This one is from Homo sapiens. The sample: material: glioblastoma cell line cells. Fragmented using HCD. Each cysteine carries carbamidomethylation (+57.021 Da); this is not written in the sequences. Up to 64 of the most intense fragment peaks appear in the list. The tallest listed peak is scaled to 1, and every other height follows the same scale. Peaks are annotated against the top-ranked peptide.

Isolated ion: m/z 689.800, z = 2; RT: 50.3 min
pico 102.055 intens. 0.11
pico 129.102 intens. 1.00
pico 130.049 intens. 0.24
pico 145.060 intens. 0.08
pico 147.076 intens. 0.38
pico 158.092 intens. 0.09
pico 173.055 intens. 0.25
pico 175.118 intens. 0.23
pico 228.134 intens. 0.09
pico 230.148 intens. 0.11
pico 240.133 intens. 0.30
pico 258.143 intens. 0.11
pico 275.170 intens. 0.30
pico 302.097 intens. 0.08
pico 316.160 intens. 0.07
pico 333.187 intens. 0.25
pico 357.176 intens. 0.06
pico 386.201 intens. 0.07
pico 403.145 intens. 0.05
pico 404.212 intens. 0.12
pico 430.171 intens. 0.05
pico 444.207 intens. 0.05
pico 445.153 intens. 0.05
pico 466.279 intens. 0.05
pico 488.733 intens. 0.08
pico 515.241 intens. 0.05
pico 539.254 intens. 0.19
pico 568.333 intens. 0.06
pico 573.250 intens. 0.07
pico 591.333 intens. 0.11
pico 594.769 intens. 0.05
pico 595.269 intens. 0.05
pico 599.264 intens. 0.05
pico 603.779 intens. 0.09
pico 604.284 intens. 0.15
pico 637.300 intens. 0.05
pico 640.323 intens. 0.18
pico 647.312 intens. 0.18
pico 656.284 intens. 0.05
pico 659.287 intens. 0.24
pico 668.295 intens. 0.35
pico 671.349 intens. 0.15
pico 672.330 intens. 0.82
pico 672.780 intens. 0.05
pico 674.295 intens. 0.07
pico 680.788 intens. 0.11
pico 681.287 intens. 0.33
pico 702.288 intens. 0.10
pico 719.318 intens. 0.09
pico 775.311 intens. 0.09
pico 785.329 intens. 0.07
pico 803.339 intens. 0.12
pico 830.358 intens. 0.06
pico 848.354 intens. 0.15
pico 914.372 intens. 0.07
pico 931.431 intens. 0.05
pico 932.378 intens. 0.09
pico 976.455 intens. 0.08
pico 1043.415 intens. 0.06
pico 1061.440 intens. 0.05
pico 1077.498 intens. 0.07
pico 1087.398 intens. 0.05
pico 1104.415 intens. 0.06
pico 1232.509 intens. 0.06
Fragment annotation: y1 +Q at 147.076; y2 +K at 275.170; y3 +E at 404.212; y6 +DAE at 719.318; y7 +E at 848.354; y8 +K at 976.455; y8^2 at 488.733; y9 +T at 1077.498; y9^2 at 539.254; y10^2 +E at 603.779; b1 +(carb)-E at 173.055; b2 +E at 302.097; b3 +T at 403.145; b6 +KED at 775.311; y1-17 at 130.049; y2-17 at 258.143; y3-18 at 386.201; y4-18 at 515.241; y6-17 at 702.288; y10-18^2 at 594.769; b9-17 at 1087.398; a1 at 145.060; p-18^2 at 680.788; p-17^2 at 681.287; int(KEDA) at 444.207; int(EDAE) at 445.153; Imm-E at 102.055; y10-18^2+i at 595.269
What it could be:
1. (carb)-EETKEDAEEKQ	firm, 99%
Modified residues: carbamylation on the N-terminus; Chemical formula: C54H87N15O27; Explained intensity: 39%